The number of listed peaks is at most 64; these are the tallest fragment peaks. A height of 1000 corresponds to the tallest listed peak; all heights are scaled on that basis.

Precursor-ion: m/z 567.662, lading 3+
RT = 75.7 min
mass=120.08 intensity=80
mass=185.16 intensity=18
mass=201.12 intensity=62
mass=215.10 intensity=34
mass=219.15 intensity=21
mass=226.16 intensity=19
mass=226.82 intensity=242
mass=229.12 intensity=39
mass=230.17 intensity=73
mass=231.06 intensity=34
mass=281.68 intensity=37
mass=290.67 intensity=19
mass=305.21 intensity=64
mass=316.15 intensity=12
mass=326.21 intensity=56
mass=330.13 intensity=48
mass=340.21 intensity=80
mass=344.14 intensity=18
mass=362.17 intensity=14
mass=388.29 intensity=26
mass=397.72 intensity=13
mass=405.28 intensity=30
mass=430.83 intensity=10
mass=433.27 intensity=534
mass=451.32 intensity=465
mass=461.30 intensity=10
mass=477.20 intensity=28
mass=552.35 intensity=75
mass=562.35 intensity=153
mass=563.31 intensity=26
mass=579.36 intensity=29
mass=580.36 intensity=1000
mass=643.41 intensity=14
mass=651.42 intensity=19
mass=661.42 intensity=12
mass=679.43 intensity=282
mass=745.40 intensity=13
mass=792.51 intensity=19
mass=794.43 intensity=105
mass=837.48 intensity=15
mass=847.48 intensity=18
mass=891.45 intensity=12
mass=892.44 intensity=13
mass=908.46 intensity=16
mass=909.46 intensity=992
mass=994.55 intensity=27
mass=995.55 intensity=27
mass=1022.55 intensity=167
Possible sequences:
- [TMTpro]-QFVDDLVEK[TMTpro] - high
Mods: a TMTpro tag on the N-terminus and a TMTpro tag on K9
Monoisotopic mass: 1699.9642 Da
Share of listed intensity explained: 87%
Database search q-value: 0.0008
Fragment annotation:
120.08  Imm-F
201.12  internal DL-CO
215.10  internal VD
226.16  y1++
229.12  internal DL
231.06  internal DD
281.68  y2-H2O++
305.21  tag ion
330.13  internal VDD
344.14  internal DDL
362.17  internal FVD
405.28  a1+
433.27  b1+
451.32  y1+
477.20  internal FVDD
552.35  a2+
562.35  y2-H2O+
563.31  b2-NH3+
580.36  y2+
651.42  a3+
661.42  y3-H2O+
679.43  y3+
792.51  y4+
794.43  b4+
891.45  b5-H2O+
892.44  b5-NH3+
909.46  b5+
994.55  a6+
995.55  a6+ isotope
1022.55  b6+

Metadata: The digesting enzyme was trypsin. Instrument: Orbitrap Fusion Lumos.